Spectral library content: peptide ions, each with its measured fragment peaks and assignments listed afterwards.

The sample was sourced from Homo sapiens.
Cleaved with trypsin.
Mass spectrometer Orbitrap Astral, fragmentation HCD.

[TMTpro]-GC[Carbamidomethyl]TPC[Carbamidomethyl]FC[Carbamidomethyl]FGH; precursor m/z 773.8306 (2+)
110.071 | 0.62 <immonium H>
120.080 | 0.67 <immonium F>
156.076 | 1.00 <y_1>
167.092 | 0.14
175.118 | 0.31
195.086 | 0.23 <y_2-H2O>
197.131 | 0.13
213.097 | 0.73 <y_2>
258.089 | 0.15 <PC[Carbamidomethyl] internal>
292.178 | 0.15
305.214 | 0.27 <tag ion>
360.165 | 0.14 <y_3>
362.234 | 0.19 <b_1>
386.194 | 0.14
451.320 | 0.15
498.913 | 0.18
499.259 | 0.19
507.907 | 0.15
537.192 | 0.14
540.261 | 0.14
575.012 | 0.14
579.293 | 0.14
601.566 | 0.14
623.315 | 0.58 <b_3>
712.919 | 0.15
717.357 | 0.14
748.550 | 0.14
761.356 | 0.14
828.455 | 0.23
852.410 | 0.17
859.492 | 0.26
880.404 | 0.18
904.914 | 0.13
936.095 | 0.14
999.477 | 0.14
1109.542 | 0.14
1306.563 | 0.17
1367.705 | 0.24
1391.787 | 0.13
1392.654 | 0.21
Confidence: 99%

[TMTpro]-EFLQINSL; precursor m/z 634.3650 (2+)
120.081 | 0.09 <immonium F>
136.075 | 0.05
157.060 | 0.05
173.127 | 0.09
174.087 | 0.09 <NS-CO internal>
184.071 | 0.04 <NS-H2O internal>
197.127 | 0.04
201.124 | 0.09 <y_2-H2O>
202.082 | 0.21 <NS internal>
219.133 | 0.12 <y_2>
228.134 | 0.07 <IN internal>
229.119 | 0.04
230.172 | 0.04
242.152 | 0.04
270.144 | 0.15
315.166 | 0.11 <y_3-H2O>
316.150 | 0.06 <y_3-NH3>
333.176 | 0.04 <y_3>
347.707 | 0.05
411.223 | 0.04
434.255 | 0.31 <b_1>
451.321 | 0.05
451.763 | 0.03
553.333 | 0.05 <a_2>
580.364 | 0.05
581.324 | 1.00 <b_2>
625.354 | 0.07 <prec-H2O++>
666.414 | 0.17 <a_3>
694.409 | 0.79 <b_3>
711.440 | 0.16
747.459 | 0.04
764.663 | 0.05
794.474 | 0.10 <a_4>
822.466 | 0.78 <b_4>
829.918 | 0.04
844.972 | 0.06
878.264 | 0.04
935.553 | 0.08 <b_5>
1045.504 | 0.04
1049.589 | 0.06 <b_6>
Confidence: 99%

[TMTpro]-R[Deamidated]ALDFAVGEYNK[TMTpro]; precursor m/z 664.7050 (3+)
120.081 | 1.00 <immonium F>
136.075 | 0.44 <immonium Y>
143.117 | 0.07
230.170 | 0.08
235.107 | 0.13
300.154 | 0.10 <ALD internal>
305.213 | 0.18 <tag ion>
315.201 | 0.07 <b_3-NH3++>
323.714 | 0.08 <b_3++>
372.715 | 0.09 <b_4-NH3++>
381.227 | 0.20 <b_4++>
388.286 | 0.15
419.263 | 0.20
451.319 | 0.51 <y_1>
454.759 | 0.10 <b_5++>
461.303 | 0.07
462.298 | 0.17 <b_1>
490.279 | 0.06 <b_6++>
516.309 | 0.13 <b_2-NH3>
532.340 | 0.15
533.336 | 0.28 <b_2>
548.338 | 0.09 <y_2-NH3>
565.363 | 0.51 <y_2>
602.415 | 0.10
603.376 | 0.20
611.347 | 0.16
629.395 | 0.09 <b_3-NH3>
646.419 | 0.18 <b_3>
672.400 | 0.09
690.410 | 0.15
718.437 | 0.08
728.426 | 0.26 <y_3>
744.425 | 0.18 <b_4-NH3>
761.446 | 0.76 <b_4>
891.488 | 0.08 <b_5-NH3>
908.513 | 0.20 <b_5>
914.490 | 0.33 <y_5>
936.546 | 0.12
979.555 | 0.33 <b_6>
1048.247 | 0.10
Confidence: 90%

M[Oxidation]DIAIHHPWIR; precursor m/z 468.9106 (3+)
110.071 | 0.80 <immonium H>
116.071 | 0.07
175.119 | 0.18 <y_1>
201.122 | 0.18
213.088 | 0.09
251.150 | 0.09 <IH internal>
258.098 | 0.11
275.125 | 0.20 <HH internal>
284.140 | 0.25 <PW internal>
286.169 | 0.14 <y_4++>
300.155 | 0.10 <DIA internal>
300.643 | 0.07
312.154 | 0.14 <b_3-CH4SO>
321.154 | 0.08
322.185 | 0.07 <AIH internal>
354.700 | 0.14 <y_5++>
383.190 | 0.17 <b_4-CH4SO>
423.227 | 0.11 <y_6++>
431.247 | 0.09
451.322 | 0.08
474.280 | 0.07 <y_3>
504.486 | 0.07
515.290 | 0.11 <y_8++>
546.293 | 0.10
547.217 | 0.09
554.308 | 0.09 <y_4-NH3>
571.332 | 1.00 <y_4>
597.841 | 0.14
625.812 | 0.08
626.808 | 0.08
665.467 | 0.12
708.394 | 0.32 <y_5>
742.385 | 0.08
765.385 | 0.11
820.154 | 0.09
845.452 | 0.11 <y_6>
855.815 | 0.08
963.007 | 0.08
986.785 | 0.07
1518.299 | 0.17
Confidence: 99%

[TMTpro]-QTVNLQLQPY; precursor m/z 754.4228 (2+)
110.071 | 0.19
200.142 | 0.13
228.133 | 0.10 <NL internal>
252.142 | 0.10
279.134 | 1.00 <y_2>
298.674 | 0.10
305.213 | 0.23 <tag ion>
308.192 | 0.16
399.247 | 0.12
430.760 | 0.15
432.270 | 0.12
433.275 | 0.20 <b_1>
451.317 | 0.17
466.276 | 0.18
484.261 | 0.21
498.137 | 0.12
519.825 | 0.33
526.287 | 0.11
534.319 | 0.39 <b_2>
590.747 | 0.10
633.391 | 0.58 <b_3>
674.375 | 0.14
703.405 | 0.10
726.376 | 0.10
732.689 | 0.12
736.430 | 0.14
738.421 | 0.16
747.428 | 0.82 <b_4>
774.619 | 0.13
810.458 | 0.14
860.514 | 0.40 <b_5>
877.538 | 0.17
890.795 | 0.15
894.503 | 0.13
925.489 | 0.13
988.587 | 0.35 <b_6>
1057.678 | 0.12
1179.514 | 0.34
1229.709 | 0.27 <b_8>
1352.661 | 0.17
Confidence: 99%